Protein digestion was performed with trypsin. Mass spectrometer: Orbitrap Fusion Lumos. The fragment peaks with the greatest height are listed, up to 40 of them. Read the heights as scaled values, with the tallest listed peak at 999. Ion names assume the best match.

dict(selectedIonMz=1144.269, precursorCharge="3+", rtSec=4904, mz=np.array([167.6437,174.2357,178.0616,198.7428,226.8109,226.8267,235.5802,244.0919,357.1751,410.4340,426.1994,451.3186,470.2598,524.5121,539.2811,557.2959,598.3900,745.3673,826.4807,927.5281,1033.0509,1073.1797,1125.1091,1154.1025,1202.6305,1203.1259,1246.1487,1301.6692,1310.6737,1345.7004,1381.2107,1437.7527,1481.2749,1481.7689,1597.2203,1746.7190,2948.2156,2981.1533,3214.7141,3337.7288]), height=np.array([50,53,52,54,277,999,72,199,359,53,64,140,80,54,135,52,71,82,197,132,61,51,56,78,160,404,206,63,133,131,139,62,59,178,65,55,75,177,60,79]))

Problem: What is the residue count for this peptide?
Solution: It contains 29 residues.

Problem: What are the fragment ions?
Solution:
ion	m/z
y1	451.3186
y2	598.3900
y4	826.4807
y5	927.5281
y16 2+	1033.0509
y18 2+	1154.1025
y19 2+	1202.6305
y20 2+	1246.1487
y22 2+	1345.7004
y23 2+	1381.2107
y24 2+	1437.7527
y25 2+	1481.2749
b2	244.0919
b3	357.1751
b4	470.2598
b5	557.2959
y21-NH3 2+	1301.6692
b5-H2O	539.2811
y19 2+ isotope	1203.1259
y25 2+ isotope	1481.7689

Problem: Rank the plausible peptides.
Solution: NELLSLAAQSPNQVTGVRPNGLEDTPMFK[TMTpro]
Match confidence: secure

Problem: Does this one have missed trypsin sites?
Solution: No, none.

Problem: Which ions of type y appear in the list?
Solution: y1, y2, y4, y5, y16, y18, y19, y20, y22, y23, y24 and y25.

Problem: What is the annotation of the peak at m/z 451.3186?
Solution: The peak at m/z 451.3186 comes from y1, that is, the last residue (K), charge 1+.